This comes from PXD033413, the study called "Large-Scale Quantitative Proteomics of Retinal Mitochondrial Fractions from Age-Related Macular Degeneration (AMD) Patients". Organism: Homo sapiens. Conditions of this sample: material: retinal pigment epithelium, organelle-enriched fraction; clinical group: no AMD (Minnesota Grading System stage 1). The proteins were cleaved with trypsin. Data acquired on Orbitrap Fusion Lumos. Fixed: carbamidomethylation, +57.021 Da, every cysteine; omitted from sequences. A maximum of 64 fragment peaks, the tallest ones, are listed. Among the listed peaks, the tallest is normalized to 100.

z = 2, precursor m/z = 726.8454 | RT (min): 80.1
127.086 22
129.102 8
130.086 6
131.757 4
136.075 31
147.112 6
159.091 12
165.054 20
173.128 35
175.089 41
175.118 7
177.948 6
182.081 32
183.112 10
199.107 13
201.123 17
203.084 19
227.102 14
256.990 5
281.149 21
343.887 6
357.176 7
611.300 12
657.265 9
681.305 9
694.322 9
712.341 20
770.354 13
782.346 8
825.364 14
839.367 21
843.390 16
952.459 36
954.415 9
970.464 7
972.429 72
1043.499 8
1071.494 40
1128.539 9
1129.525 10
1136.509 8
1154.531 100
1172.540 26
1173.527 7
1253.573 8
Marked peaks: [(136.075, "Y immonium"), (173.128, "int(VT-CO)"), (175.089, "a2"), (182.081, "y1"), (183.112, "int(VT-H2O)"), (201.123, "int(VT)"), (203.084, "b2"), (281.149, "y2"), (611.300, "b6"), (712.341, "b7"), (825.364, "b8-H2O"), (843.390, "b8"), (954.415, "b9-H2O"), (972.429, "b9"), (1043.499, "a10"), (1071.494, "b10"), (1154.531, "b11-H2O"), (1172.540, "b11")]
Peptide: AMLGTHTMEVTVY (99%)
PTMs: none; Theoretical neutral mass: 1451.6789 Da; Mass error: -1.8 ppm; Matched intensity: 64%; Bond coverage: 8 of 12; Protein: Melanocyte protein PMEL (PMEL, P40967); Species: Homo sapiens; Peptide ends: one end was not made by the enzyme; Order taken from the database: A1-M2, L3-H6